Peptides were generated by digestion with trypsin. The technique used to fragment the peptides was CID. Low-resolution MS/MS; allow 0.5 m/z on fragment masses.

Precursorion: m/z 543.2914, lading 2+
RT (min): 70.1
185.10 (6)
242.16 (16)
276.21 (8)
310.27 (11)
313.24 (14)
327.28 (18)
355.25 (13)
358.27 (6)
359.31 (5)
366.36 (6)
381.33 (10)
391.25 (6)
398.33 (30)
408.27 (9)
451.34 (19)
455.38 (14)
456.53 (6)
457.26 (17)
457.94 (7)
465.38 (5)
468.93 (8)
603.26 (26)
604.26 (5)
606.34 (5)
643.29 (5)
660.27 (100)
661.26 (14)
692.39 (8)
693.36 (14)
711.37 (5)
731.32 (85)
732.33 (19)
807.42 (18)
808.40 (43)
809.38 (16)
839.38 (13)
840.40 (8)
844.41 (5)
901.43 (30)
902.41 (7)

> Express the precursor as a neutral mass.
1084.568 Da = 2 × (m/z − 1.00728).

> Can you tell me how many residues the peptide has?
A total of 11 residues.

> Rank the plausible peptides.
ALGLAGPMNNK
ID confidence: 99%
Could also be: -

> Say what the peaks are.
660.27 y_6
731.32 y_7
808.40 b_9-NH3
901.43 y_9
603.26 y_5
732.33 y_7 13C
451.34 y_9^2
807.42 b_9-H2O
327.28 a_4
809.38 b_9-NH3 13C
242.16 b_3
693.36 b_8-H2O
661.26 y_6 13C
355.25 b_4
408.27 b_5-H2O
902.41 y_9 13C
366.36 y_7^2
185.10 b_2
604.26 y_5 13C
844.41 y_8
711.37 b_8
465.38 b_6-H2O
643.29 y_6-NH3